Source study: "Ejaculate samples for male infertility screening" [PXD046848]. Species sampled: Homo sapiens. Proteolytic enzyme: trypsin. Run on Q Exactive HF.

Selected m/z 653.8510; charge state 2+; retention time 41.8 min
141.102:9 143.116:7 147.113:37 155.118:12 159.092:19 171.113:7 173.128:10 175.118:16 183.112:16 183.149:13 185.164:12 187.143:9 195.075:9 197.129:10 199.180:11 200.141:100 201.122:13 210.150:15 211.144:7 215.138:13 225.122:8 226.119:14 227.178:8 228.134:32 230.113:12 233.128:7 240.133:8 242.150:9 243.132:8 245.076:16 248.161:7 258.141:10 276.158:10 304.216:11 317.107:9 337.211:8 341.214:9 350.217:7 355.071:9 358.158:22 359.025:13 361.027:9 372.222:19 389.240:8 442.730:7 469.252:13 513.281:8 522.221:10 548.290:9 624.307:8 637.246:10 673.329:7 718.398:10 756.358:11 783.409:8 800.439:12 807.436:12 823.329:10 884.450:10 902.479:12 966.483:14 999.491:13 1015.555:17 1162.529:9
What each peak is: y1 = 147.113, y2 = 276.158, y3 = 389.240, y6 = 718.398, y8 = 966.483, b2 = 228.134, b3 = 341.214, y2-H2O = 258.141, y8-CH4SO = 902.479, b6-NH3 = 673.329, a2 = 200.141
ID: NILTM[Oxidation]TVELEK
Estimated probability: 99%
Not ruled out: nothing close
Mods: oxidation on M5
Backbone bonds with an ion: 6 of 10
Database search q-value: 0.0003
Source protein: Leucine-rich repeat-containing protein 37B (LRRC37B, Q96QE4)
Species: Homo sapiens
Neutral mass: 1305.687 Da